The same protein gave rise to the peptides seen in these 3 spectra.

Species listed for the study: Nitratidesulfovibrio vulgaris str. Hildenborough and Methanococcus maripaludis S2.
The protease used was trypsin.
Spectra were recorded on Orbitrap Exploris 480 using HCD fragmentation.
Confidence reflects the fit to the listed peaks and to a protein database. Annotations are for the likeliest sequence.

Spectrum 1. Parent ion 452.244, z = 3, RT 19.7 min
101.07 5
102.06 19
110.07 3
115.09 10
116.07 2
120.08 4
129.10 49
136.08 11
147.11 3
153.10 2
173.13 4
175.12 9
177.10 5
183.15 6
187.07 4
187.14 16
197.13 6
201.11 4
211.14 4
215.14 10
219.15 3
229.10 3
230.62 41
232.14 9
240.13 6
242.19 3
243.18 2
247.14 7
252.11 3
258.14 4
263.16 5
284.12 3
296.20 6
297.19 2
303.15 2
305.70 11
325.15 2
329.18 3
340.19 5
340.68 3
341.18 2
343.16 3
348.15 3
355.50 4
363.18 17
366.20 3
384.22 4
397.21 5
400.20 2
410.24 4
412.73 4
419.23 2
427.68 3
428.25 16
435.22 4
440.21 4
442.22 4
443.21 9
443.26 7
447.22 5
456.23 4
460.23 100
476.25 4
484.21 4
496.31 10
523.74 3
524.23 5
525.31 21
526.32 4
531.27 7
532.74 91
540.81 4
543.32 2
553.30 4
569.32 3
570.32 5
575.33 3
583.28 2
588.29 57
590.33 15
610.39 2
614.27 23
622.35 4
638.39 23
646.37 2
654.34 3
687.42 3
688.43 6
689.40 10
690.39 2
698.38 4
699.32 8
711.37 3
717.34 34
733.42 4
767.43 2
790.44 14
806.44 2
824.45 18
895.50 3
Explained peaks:
- 175.12: y1 +R
- 232.14: y2 +G
- 363.18: y3 +M
- 460.23: y4 +P
- 230.62: y4++
- 531.27: y5 +A
- 588.29: y6 +G
- 717.34: y7 +E
- 242.19: b2 +LK
- 428.25: b4 +AD
- 525.31: b5 +P
- 263.16: b5++
- 638.39: b6 +L
- 767.43: b7 +E
- 384.22: b7++
- 824.45: b8 +G
- 412.73: b8++
- 895.50: b9 +A
- 442.22: y4-H2O
- 443.21: y4-NH3
- 699.32: y7-H2O
- 296.20: b3-NH3
- 410.24: b4-H2O
- 806.44: b8-H2O
- 610.39: a6
- 183.15: int. PL-CO
- 187.07: int. AD
- 201.11: int. PM-CO
- 211.14: int. PL
- 229.10: int. PM
- 284.12: int. ADP
- 340.19: int. PLE
- 397.21: int. ADPL
- 102.06: immonium E
Assignment: LKADPLEGAPMGR
Reliability: near certain
Alternative assignments: -

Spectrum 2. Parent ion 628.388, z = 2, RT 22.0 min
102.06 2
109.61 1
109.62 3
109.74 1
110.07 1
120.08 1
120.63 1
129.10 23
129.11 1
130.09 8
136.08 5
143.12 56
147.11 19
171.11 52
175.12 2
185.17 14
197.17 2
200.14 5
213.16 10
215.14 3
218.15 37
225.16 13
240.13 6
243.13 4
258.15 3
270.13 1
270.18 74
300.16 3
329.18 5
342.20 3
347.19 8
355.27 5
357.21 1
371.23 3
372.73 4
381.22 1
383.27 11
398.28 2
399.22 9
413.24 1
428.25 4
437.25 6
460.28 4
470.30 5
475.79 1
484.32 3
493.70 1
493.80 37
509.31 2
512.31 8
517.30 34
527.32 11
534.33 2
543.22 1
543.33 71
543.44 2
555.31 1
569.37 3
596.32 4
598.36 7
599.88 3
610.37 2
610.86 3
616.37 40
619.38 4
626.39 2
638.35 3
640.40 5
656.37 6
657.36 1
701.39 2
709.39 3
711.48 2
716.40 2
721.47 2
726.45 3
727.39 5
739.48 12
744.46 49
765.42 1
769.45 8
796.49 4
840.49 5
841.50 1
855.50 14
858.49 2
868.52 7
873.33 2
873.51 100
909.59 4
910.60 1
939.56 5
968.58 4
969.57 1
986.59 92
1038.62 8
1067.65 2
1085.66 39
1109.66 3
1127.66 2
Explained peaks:
- 147.11: y1 +K
- 218.15: y2 +A
- 347.19: y3 +E
- 460.28: y4 +L
- 517.30: y5 +G
- 616.37: y6 +V
- 744.46: y7 +K
- 372.73: y7++
- 873.51: y8 +E
- 437.25: y8++
- 986.59: y9 +I
- 493.80: y9++
- 1085.66: y10 +V
- 543.33: y10++
- 599.88: y11++ +I
- 171.11: b2 +GI
- 270.18: b3 +V
- 383.27: b4 +I
- 512.31: b5 +E
- 640.40: b6 +K
- 739.48: b7 +V
- 796.49: b8 +G
- 909.59: b9 +L
- 1038.62: b10 +E
- 1109.66: b11 +A
- 129.10: y1-H2O
- 130.09: y1-NH3
- 200.14: y2-H2O
- 329.18: y3-H2O
- 598.36: y6-H2O
- 726.45: y7-H2O
- 855.50: y8-H2O
- 428.25: y8-H2O++
- 968.58: y9-H2O
- 969.57: y9-NH3
- 1067.65: y10-H2O
- 534.33: y10-H2O++
- 721.47: b7-H2O
- 143.12: a2
- 355.27: a4
- 484.32: a5
- 711.48: a7
- 619.38: p-H2O++
- 185.17: int. IV-CO
- 213.16: int. IV
- 215.14: int. IE-CO
- 240.13: int. EK-H2O
- 243.13: int. IE
- 258.15: int. EK
- 300.16: int. GLE
- 342.20: int. VIE
- 357.21: int. EKV
- 371.23: int. IEK
- 398.28: int. KVGL
- 399.22: int. VGLE
- 102.06: immonium E
Assignment: GIVIEKVGLEAK
Reliability: near certain
Alternative assignments: -

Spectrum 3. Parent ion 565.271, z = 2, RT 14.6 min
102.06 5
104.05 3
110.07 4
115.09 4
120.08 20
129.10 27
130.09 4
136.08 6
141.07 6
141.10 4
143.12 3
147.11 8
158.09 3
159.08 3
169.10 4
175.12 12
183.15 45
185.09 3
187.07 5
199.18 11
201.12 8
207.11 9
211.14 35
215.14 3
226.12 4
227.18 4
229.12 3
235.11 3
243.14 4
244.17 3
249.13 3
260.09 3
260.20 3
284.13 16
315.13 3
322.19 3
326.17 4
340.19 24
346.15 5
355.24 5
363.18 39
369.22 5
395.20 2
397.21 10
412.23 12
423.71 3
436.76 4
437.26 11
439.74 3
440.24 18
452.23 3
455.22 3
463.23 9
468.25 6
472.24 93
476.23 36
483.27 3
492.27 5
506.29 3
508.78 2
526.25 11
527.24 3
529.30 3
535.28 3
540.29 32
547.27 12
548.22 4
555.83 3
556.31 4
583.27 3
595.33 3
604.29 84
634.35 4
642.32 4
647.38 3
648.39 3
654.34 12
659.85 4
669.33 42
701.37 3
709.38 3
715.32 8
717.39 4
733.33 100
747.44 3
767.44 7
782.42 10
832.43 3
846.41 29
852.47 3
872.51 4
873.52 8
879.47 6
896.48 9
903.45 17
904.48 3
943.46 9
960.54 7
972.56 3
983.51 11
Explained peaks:
- 175.12: y1 +R
- 476.23: y4 +PM(ox)G
- 547.27: y5 +A
- 604.29: y6 +G
- 733.33: y7 +E
- 846.41: y8 +L
- 423.71: y8++
- 943.46: y9 +P
- 472.24: y9++
- 187.07: b2 +AD
- 284.13: b3 +P
- 397.21: b4 +L
- 526.25: b5 +E
- 583.27: b6 +G
- 158.09: y1-NH3
- 412.23: y4-CH4SO
- 483.27: y5-CH4SO
- 540.29: y6-CH4SO
- 669.33: y7-CH4SO
- 715.32: y7-H2O
- 879.47: y9-CH4SO
- 440.24: y9-CH4SO++
- 463.23: y9-H2O++
- 159.08: a2
- 369.22: a4
- 141.10: int. AP-CO
- 169.10: int. AP
- 183.15: int. PL-CO
- 211.14: int. PL
- 215.14: int. LE-CO
- 226.12: int. GAP
- 243.14: int. LE
- 326.17: int. DPL
- 340.19: int. PLE
- 468.25: int. PLEGA
- 102.06: immonium E
- 104.05: immonium M
Assignment: ADPLEGAPM(ox)GR
Reliability: near certain
Alternative assignments: -

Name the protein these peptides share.
Small ribosomal subunit protein uS12 (rps12, Q6LXI4, Methanococcus maripaludis).

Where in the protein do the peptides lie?
LKADPLEGAPMGR (39-51), ADPLEGAPMGR (41-51), GIVIEKVGLEAK (52-63).

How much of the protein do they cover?
25 of 147 residues covered (17%).